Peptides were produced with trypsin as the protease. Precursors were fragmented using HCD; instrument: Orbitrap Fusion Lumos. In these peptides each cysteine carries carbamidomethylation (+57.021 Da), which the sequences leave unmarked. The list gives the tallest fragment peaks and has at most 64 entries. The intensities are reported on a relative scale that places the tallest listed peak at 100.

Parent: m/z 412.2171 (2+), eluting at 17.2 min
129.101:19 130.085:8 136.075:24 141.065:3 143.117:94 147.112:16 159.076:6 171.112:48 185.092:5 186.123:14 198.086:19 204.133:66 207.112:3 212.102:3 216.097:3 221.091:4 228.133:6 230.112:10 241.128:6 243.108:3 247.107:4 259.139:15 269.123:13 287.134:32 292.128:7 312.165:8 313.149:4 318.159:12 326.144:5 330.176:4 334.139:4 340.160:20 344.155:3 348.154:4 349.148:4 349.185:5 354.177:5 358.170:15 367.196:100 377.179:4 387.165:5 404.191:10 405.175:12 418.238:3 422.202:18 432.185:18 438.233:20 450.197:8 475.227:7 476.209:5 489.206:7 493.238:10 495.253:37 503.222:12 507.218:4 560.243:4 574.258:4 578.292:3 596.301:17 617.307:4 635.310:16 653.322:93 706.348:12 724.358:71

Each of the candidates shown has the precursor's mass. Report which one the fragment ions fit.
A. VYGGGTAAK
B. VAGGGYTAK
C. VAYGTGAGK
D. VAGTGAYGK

Answer: D, VAGTGAYGK.

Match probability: 0.99
Peak identities: y1 (147.112) | y2 (204.133) | y3 (367.196) | y4 (438.233) | y5 (495.253) | y6 (596.301) | y7 (653.322) | y8 (724.358) | b2 (171.112) | b3 (228.133) | y1-H2O (129.101) | y1-NH3 (130.085) | y2-H2O (186.123) | y3-H2O (349.185) | y6-H2O (578.292) | y7-H2O (635.310) | y7-H2O++ (318.159) | y8-H2O (706.348) | a2 (143.117) | internal GT-H2O (141.065) | internal GT (159.076) | internal GTG-H2O (198.086) | internal AGT-H2O (212.102) | internal GTG (216.097) | internal YG (221.091) | internal AGT (230.112) | internal AGTG (287.134) | internal GAY (292.128) | internal GAYG (349.148) | imm Y (136.075)